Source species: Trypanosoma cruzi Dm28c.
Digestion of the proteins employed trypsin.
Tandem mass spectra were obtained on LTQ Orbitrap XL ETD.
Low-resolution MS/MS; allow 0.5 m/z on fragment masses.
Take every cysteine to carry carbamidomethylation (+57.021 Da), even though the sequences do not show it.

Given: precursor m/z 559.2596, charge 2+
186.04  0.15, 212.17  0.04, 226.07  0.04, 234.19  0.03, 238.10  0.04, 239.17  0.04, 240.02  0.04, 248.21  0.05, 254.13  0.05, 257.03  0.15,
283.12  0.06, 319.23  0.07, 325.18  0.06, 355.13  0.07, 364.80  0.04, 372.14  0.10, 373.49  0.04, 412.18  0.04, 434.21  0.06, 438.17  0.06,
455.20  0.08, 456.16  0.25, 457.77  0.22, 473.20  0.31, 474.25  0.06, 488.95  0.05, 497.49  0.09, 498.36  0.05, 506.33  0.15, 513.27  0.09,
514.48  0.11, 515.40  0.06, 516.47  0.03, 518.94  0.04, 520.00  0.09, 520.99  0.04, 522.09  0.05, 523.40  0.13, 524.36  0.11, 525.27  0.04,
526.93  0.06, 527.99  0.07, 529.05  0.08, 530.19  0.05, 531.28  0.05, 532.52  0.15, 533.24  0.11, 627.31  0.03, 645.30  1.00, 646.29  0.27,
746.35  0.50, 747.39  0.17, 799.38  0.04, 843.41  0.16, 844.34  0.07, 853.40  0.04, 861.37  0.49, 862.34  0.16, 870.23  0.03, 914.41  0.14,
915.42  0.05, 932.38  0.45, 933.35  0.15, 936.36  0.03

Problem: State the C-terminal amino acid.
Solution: The residue is lysine (K).

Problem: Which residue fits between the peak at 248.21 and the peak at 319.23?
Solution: The interval measures 71.02 and matches alanine (A), residue mass 71.04.

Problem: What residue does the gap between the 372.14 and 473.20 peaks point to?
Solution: Subtraction gives 101.06, which matches the residue mass of threonine (T) (101.05).

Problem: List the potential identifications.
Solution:
  ANADTPNDATK (near certain)

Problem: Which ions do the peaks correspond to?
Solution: b2 186.04 | b3-H2O 239.17 | b3-NH3 240.02 | y2 248.21 | b3 257.03 | y3 319.23 | b4-NH3 355.13 | b4 372.14 | y4 434.21 | b5-H2O 455.20 | b5-NH3 456.16 | y9-H2O 2+ 457.77 | b5 473.20 | b5 iso1 474.25 | y6-H2O 627.31 | y6 645.30 | y6 iso1 646.29 | y7 746.35 | y7 iso1 747.39 | b8 799.38 | y8-H2O 843.41 | b9-NH3 853.40 | y8 861.37 | y8 iso1 862.34 | y9-H2O 914.41 | y9 932.38 | y9 iso1 933.35

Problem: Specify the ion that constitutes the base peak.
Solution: m/z 645.30 is due to y6, that is, the last 6 residues (PNDATK), charge 1+.

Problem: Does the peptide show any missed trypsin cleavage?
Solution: Zero missed sites.

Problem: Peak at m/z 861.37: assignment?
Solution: The ion y8 gives the peak at m/z 861.37; it corresponds to the last 8 residues (DTPNDATK), charge 1+.

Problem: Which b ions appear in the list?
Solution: b2, b3, b4, b5 and b8.